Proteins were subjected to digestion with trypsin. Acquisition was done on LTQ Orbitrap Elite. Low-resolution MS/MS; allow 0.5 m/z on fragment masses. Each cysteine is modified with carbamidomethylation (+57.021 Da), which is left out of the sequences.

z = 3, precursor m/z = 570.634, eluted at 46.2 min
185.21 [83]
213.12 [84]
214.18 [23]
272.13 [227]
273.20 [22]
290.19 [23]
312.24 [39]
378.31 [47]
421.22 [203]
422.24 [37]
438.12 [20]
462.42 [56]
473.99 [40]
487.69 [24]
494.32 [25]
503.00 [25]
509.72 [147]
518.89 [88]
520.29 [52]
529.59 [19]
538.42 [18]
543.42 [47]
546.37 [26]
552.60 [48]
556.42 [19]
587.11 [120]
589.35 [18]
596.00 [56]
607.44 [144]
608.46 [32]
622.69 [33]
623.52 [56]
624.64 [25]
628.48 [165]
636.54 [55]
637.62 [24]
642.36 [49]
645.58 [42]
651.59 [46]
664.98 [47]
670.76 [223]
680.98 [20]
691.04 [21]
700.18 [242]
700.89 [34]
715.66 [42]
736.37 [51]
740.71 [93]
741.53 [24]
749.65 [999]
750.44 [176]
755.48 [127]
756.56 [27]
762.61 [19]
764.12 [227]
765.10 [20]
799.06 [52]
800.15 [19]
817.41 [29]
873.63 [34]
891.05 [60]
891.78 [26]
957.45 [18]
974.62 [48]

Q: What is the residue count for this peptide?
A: Its length is 15 residues.

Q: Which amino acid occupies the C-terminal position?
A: Arginine [R].

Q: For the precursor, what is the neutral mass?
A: The neutral mass is 1708.880 Da, from (m/z − 1.00728) × 3.

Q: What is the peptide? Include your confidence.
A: LVVPHLDVTESVMDR (prob. 0.99)

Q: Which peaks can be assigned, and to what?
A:
ion	m/z
a2	185.21
b2	213.12
y2-H2O	272.13
y2	290.19
b3	312.24
y3	421.22
y3 M+1	422.24
y4	520.29
b5	546.37
b11-H2O++	587.11
b11++	596.00
y5	607.44
y5 M+1	608.46
b12++	645.58
y11++	651.59
y12++	700.18
y6	736.37
y13++	749.65
y14++	799.06
b8	873.63
b9	974.62

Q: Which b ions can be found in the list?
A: b2, b3, b5, b8, b9, b11 and b12.

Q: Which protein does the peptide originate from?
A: Uncharacterized protein (Tb05.30F7.370, Q57VF6), residues 426 to 440.

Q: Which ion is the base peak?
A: m/z 749.65 is due to y13++, that is, the last 13 residues (VPHLDVTESVMDR), charge 2+.